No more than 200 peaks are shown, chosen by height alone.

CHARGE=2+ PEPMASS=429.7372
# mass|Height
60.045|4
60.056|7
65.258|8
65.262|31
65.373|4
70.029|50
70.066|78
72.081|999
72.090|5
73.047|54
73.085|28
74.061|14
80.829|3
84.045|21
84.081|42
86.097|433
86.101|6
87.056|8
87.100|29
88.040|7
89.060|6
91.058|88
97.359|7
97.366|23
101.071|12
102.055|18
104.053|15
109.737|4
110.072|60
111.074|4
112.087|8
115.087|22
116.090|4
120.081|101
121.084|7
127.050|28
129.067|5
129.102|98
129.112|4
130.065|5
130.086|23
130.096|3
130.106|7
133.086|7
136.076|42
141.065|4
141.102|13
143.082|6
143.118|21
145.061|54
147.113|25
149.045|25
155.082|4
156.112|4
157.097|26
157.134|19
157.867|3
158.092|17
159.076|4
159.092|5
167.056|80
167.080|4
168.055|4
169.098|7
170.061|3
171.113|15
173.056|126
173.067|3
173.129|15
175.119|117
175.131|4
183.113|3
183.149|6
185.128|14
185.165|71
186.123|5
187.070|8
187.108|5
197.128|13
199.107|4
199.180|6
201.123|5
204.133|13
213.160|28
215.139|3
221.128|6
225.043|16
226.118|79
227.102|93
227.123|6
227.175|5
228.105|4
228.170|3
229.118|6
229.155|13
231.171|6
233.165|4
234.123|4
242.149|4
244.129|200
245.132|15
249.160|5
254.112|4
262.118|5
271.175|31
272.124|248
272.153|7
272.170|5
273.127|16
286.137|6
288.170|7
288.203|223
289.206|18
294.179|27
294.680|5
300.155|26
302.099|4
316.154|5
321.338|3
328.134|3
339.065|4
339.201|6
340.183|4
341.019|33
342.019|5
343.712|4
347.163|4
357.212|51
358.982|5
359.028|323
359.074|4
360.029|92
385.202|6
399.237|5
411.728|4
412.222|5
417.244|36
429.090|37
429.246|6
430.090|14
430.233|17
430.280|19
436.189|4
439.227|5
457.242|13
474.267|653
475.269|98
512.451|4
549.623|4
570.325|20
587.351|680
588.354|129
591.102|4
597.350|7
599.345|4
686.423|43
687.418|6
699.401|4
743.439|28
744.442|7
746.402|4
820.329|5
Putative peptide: DGVLEAVR - 75%; else anything else - 25%
Neutral mass: 857.460 Da
Interpreted peaks:
72.081,imm(V)
73.085,imm(V) M+1
84.045,imm(E-H2O)
86.097,imm(L/I)
87.100,imm(L/I) M+1
88.040,a1
102.055,imm(E)
112.087,imm(R-NH3)
129.102,int. GV-CO
129.112,imm(R)
143.118,int. AV-CO
145.061,a2
157.097,int. GV
158.092,y1-NH3
171.113,int. AV
173.056,b2
175.119,y1
185.165,int. VL-CO
213.160,int. VL
244.129,a3
245.132,a3 M+1
254.112,b3-H2O
272.124,b3
273.127,b3 M+1
294.179,y5++
294.680,y5++ M+1
300.155,int. EAV
343.712,y6++
457.242,y4-NH3
474.267,y4
475.269,y4 M+1
570.325,y5-NH3
587.351,y5
588.354,y5 M+1
686.423,y6
743.439,y7
744.442,y7 M+1

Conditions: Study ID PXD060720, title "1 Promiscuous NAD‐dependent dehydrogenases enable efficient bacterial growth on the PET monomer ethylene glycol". The origin of the sample is Paracoccus denitrificans SD1. The proteins underwent trypsin digestion. Fragmentation by HCD; spectra measured on Orbitrap Exploris 480.